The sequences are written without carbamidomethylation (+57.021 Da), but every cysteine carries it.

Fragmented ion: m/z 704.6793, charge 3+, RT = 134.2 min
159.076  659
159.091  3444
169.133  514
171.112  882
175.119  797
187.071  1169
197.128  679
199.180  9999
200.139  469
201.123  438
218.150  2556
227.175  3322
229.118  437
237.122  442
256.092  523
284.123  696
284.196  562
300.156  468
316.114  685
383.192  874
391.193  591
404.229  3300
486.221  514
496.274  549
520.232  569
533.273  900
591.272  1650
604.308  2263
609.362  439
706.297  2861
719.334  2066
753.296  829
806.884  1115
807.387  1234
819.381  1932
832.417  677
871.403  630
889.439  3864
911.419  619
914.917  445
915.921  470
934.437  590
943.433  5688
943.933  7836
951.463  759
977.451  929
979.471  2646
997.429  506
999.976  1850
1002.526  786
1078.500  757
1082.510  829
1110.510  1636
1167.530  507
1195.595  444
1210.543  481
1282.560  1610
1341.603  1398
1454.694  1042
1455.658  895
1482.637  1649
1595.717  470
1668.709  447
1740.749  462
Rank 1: ILGSEGTLGEMLGLDAEWAK with a sodium ion in place of a proton (+21.982 Da) (unlocalised) (probable, 90%)
Protein: Glutamate/glutamine/aspartate/asparagine ABC transporter, periplasmic substrate-binding protein (SPO0519, Q5LW24); Position in protein: 316-335; Protein's organism: Ruegeria pomeroyi; Neutral mass: 2111.016 Da
Peak assignments: y2 at 218.15 | y3 at 404.23 | y4 at 533.27 | y5 at 604.31 | y6 at 719.33 | y7 at 832.42 | y8 at 889.44 | y9 at 1002.53 | y12 at 1341.60 | y13 at 1454.69 | y15^2+ at 806.88 | y16^2+ at 871.40 | y17^2+ at 914.92 | y18^2+ at 943.43 | y19^2+ at 999.98 | b2 at 227.18 | b3 at 284.20 | b10 at 979.47 | b11 at 1110.51 | y2-H2O at 200.14 | y2-NH3 at 201.12 | a2 at 199.18 | a11 at 1082.51 | internal-GT at 159.08 | internal-LG at 171.11 | internal-EG at 187.07 | internal-LD at 229.12 | internal-LDA at 300.16 | internal-DAE at 316.11 | imm W at 159.09 | y15^2+ 13C at 807.39 | y18^2+ 13C at 943.93

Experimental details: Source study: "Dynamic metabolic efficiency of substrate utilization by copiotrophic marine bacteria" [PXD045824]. The study's record names Alteromonas macleodii and Ruegeria pomeroyi DSS-3. For digestion, trypsin was used. MS used: Orbitrap Fusion.